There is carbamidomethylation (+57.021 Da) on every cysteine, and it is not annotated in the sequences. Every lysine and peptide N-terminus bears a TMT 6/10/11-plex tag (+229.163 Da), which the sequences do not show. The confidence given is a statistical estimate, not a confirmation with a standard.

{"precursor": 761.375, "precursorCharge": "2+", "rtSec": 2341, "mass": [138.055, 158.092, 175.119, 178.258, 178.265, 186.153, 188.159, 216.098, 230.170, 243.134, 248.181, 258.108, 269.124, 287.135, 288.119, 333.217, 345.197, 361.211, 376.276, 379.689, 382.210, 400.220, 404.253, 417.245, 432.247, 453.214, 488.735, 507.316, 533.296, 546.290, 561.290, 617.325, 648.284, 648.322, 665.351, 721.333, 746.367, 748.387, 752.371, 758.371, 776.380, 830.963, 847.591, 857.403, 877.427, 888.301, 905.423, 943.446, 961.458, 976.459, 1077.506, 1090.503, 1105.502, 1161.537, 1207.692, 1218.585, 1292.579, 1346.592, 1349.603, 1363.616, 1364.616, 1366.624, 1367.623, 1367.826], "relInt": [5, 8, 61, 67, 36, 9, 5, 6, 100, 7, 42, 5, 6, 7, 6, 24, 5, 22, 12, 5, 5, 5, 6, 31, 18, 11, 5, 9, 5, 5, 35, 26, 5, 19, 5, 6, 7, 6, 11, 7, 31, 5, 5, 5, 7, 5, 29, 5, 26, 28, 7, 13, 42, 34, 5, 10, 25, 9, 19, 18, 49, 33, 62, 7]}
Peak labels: y1 at 175.119, y3 at 417.245, y4 at 546.290, y5 at 617.325, y6 at 746.367, y8 at 961.458, y9 at 1090.503, y10 at 1161.537, b1 at 361.211, b2 at 432.247, b3 at 561.290, b4 at 648.322, b5 at 776.380, b6 at 905.423, b7 at 976.459, b8 at 1105.502, b9 at 1218.585, y1-17 at 158.092, y2-17 at 287.135, y3-17 at 400.220, y7-17 at 857.403, y8-18 at 943.446, b5-18 at 758.371, a1 at 333.217, a2 at 404.253, a3 at 533.296, a5 at 748.387, a6 at 877.427, a8 at 1077.506, parent-18^2 at 752.371, int(SQ) at 216.098, int(EL) at 243.134, int(QE) at 258.108, int(AES) at 288.119, intact tag at 230.170
Candidates, best first:
* MAESQEAELER	0.99
Molecular formula: C59[13C]4H105N16[15N]O24S | Calculated mass: 1520.7344 Da | Intensity explained: 58% | Bond coverage: 10 of 10 | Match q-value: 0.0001 | Observed mass: 1520.735 Da | Order not fixed by the main ion series: none

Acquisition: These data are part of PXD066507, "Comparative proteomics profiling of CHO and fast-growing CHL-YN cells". In terms of species, the sample is from Cricetulus griseus. Recorded for this sample: tmt channels: CHO-K1-IgG cells, CHL-YN-IgG cells, lung tissue (triplicates); fraction: 24. Proteins were cut into peptides with trypsin. Peptides were fragmented with HCD and the spectra were recorded on Orbitrap Fusion Lumos.